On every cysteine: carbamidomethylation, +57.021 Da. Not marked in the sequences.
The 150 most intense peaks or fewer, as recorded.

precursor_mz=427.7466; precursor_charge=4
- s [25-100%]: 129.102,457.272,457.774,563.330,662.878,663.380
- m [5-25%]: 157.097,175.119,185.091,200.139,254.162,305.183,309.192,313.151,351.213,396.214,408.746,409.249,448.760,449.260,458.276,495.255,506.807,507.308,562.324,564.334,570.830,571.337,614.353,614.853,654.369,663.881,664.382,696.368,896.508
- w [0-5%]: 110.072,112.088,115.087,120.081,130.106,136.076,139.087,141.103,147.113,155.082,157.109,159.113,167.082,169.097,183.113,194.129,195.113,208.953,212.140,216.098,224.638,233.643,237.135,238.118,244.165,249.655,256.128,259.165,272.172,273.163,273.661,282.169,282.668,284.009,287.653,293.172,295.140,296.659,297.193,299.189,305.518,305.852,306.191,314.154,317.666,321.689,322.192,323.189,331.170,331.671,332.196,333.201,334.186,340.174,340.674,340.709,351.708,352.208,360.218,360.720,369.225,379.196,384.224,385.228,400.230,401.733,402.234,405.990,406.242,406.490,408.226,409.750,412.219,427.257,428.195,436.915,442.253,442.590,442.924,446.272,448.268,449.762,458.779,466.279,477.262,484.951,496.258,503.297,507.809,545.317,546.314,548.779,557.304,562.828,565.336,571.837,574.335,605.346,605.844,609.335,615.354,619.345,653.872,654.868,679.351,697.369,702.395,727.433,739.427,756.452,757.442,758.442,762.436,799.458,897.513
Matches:
  SPAKPSQVPPRPPPPR, 99%
Modifications: none
Bonds covered: 15 of 15
Protein: Mitogen-activated protein kinase kinase kinase kinase 3 (MAP4K3, Q8IVH8)
Position in protein: 467-482
Protein's organism: Homo sapiens
Observed mass: 1706.957 Da
Order not fixed by the main ion series: none
Peaks accounted for:
457.272 y(8)^2
457.774 y(8)^2 M+1
662.878 y(12)^2
663.380 y(12)^2 M+1
563.330 y(5)
663.881 y(12)^2 M+2
408.746 y(7)^2
458.276 y(8)^2 M+2
157.097 a(2)
506.807 y(9)^2
564.334 y(5) M+1
507.308 y(9)^2 M+1
175.119 y(1)
696.368 b(7)
448.760 y(8)-NH3^2
351.213 y(3)-H2O
409.249 y(7)^2 M+1
614.353 y(11)^2
185.091 b(2)
313.151 internal PSQ
449.260 y(8)-NH3^2 M+1
305.183 y(8)^3
200.139 internal AK
254.162 y(2)-H2O
654.369 y(12)-NH3^2
562.324 y(10)-NH3^2
664.382 y(12)^2 M+3
570.830 y(10)^2
896.508 y(8)-NH3
571.337 y(10)^2 M+1
614.853 y(11)^2 M+1
384.224 b(4)
562.828 y(10)-NH3^2 M+1
653.872 y(12)-H2O^2
412.219 internal PSQV
799.458 y(7)-NH3
697.369 b(7) M+1
466.279 y(4)
305.518 y(8)^3 M+1
167.082 b(2)-H2O
295.140 internal PSQ-H2O
507.809 y(9)^2 M+2
609.335 internal PAKPSQ
195.113 internal PP
448.268 y(4)-H2O
360.218 y(6)^2
169.097 internal PA
369.225 y(3)
400.230 y(7)-NH3^2
297.193 internal PAK
282.169 y(5)^2
442.253 y(12)^3
405.990 y(15)^4
141.103 internal PA-CO
615.354 y(11)^2 M+2
340.174 b(7)-NH3^2
256.128 b(3)
571.837 y(10)^2 M+2
458.779 y(8)^2 M+3
545.317 internal PPRPP
762.436 y(14)^2
654.868 y(12)-NH3^2 M+1
406.242 y(15)^4 M+1
409.750 y(7)^2 M+2
406.490 y(15)^4 M+2
449.762 y(8)-NH3^2 M+2
282.668 y(5)^2 M+1
897.513 y(8)-NH3 M+1
442.590 y(12)^3 M+1
157.109 y(1)-H2O
112.088 imm R-NH3
272.172 y(2)
238.118 b(3)-H2O
340.674 b(7)-NH3^2 M+1
605.844 y(11)-NH3^2
484.951 y(13)^3
216.098 internal SQ
442.924 y(12)^3 M+2
360.720 y(6)^2 M+1
565.336 y(5) M+2
385.228 b(4) M+1
305.852 y(8)^3 M+2
605.346 y(11)-H2O^2
351.708 y(6)-NH3^2
233.643 y(4)^2
314.154 internal PSQ M+1

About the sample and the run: The specimen is from Homo sapiens. Peptides were fragmented with HCD.